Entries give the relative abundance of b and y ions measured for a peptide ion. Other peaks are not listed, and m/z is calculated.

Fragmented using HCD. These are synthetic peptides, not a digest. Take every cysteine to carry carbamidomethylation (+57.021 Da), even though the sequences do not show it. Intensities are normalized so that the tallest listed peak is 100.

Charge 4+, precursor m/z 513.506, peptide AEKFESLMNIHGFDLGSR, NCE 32
160.090 | 1 <y3++>; 175.119 | 10 <y1>; 201.087 | 14 <b2>;
216.632 | 2 <y4++>; 262.151 | 4 <y2>; 303.150 | 3 <b5++>;
319.172 | 46 <y3>; 329.182 | 5 <b3>; 346.666 | 5 <b6++>;
416.205 | 4 <y11+++>; 432.257 | 52 <y4>; 444.720 | 95 <y8++>;
453.899 | 2 <y12+++>; 476.250 | 15 <b4>; 501.262 | 19 <y9++>;
547.283 | 14 <y5>; 558.283 | 43 <y10++>; 605.293 | 15 <b5>;
617.645 | 10 <y16+++>; 623.803 | 97 <y11++>; 650.821 | 1 <b11++>;
660.660 | 2 <y17+++>; 680.346 | 15 <y12++>; 692.325 | 39 <b6>;
694.352 | 15 <y6>; 723.862 | 14 <y13++>; 751.373 | 100 <y7>;
788.383 | 10 <y14++>; 805.409 | 16 <b7>; 810.380 | 7 <b14++>;
861.917 | 10 <y15++>; 888.432 | 60 <y8>; 1001.516 | 7 <y9>;
1115.559 | 5 <y10>; 1246.600 | 1 <y11>

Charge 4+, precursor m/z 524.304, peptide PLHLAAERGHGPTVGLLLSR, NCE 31
175.119 | 15 <y1>; 211.144 | 15 <b2>; 244.663 | 11 <y4++>;
262.151 | 25 <y2>; 301.205 | 2 <y5++>; 348.203 | 11 <b3>;
361.533 | 2 <b10+++>; 375.235 | 85 <y3>; 380.540 | 7 <b11+++>;
412.891 | 5 <b12+++>; 446.574 | 32 <b13+++>; 461.287 | 8 <b4>;
479.597 | 5 <b14+++>; 488.319 | 93 <y4>; 498.604 | 25 <b15+++>;
521.630 | 3 <y15+++>; 532.324 | 4 <b5>; 536.299 | 4 <b16+++>;
541.796 | 12 <b10++>; 545.309 | 3 <y16+++>; 570.307 | 38 <b11++>;
601.403 | 24 <y5>; 618.833 | 2 <b12++>; 628.690 | 30 <y18+++>;
658.425 | 100 <y6>; 666.385 | 9 <y19+++>; 669.357 | 26 <b13++>;
718.891 | 9 <b14++>; 747.402 | 57 <b15++>; 757.493 | 15 <y7>;
781.942 | 3 <y15++>; 803.944 | 21 <b16++>; 817.460 | 12 <y16++>;
858.541 | 5 <y8>; 860.486 | 4 <b17++>; 874.002 | 6 <y17++>;
1082.585 | 3 <b10>

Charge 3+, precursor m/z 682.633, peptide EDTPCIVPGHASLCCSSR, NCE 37
175.119 | 11 <y1>; 245.077 | 23 <b2>; 509.214 | 10 <y4>;
539.232 | 37 <y9++>; 567.743 | 12 <y10++>; 616.269 | 84 <y11++>;
665.803 | 15 <y12++>; 669.244 | 21 <y5>; 782.328 | 15 <y6>;
802.361 | 4 <y14++>; 869.360 | 65 <y7>; 940.398 | 73 <y8>;
1077.456 | 5 <y9>; 1134.478 | 16 <y10>; 1231.531 | 100 <y11>;
1330.599 | 11 <y12>

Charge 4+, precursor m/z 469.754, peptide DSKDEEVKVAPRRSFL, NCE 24
132.102 | 16 <y1>; 203.066 | 10 <b2>; 352.640 | 5 <b6++>;
358.557 | 6 <y9+++>; 391.580 | 100 <y10+++>; 434.594 | 10 <y11+++>;
446.188 | 13 <b4>; 473.285 | 37 <y8++>; 477.609 | 35 <y12+++>;
515.951 | 27 <y13+++>; 537.333 | 35 <y9++>; 558.649 | 62 <y14+++>;
575.231 | 6 <b5>; 582.304 | 5 <b15+++>; 586.867 | 8 <y10++>;
587.660 | 19 <y15+++>; 704.273 | 28 <b6>

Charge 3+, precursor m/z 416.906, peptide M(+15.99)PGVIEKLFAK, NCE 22
147.113 | 7 <y1>; 183.113 | 1 <y3++>; 218.150 | 5 <y2>;
239.655 | 3 <y4++>; 245.095 | 5 <b2>; 302.117 | 1 <b3>;
303.702 | 6 <y5++>; 365.218 | 14 <y3>; 368.224 | 27 <y6++>;
386.207 | 1 <b7++>; 401.185 | 6 <b4>; 424.766 | 16 <y7++>;
442.749 | 1 <b8++>; 474.300 | 4 <y8++>; 478.302 | 16 <y4>;
502.811 | 38 <y9++>; 514.269 | 5 <b5>; 516.283 | 2 <b9++>;
551.337 | 100 <y10++>; 606.397 | 5 <y5>; 643.312 | 4 <b6>;
735.440 | 4 <y6>; 771.407 | 1 <b7>; 848.524 | 3 <y7>;
884.491 | 1 <b8>; 1004.614 | 1 <y9>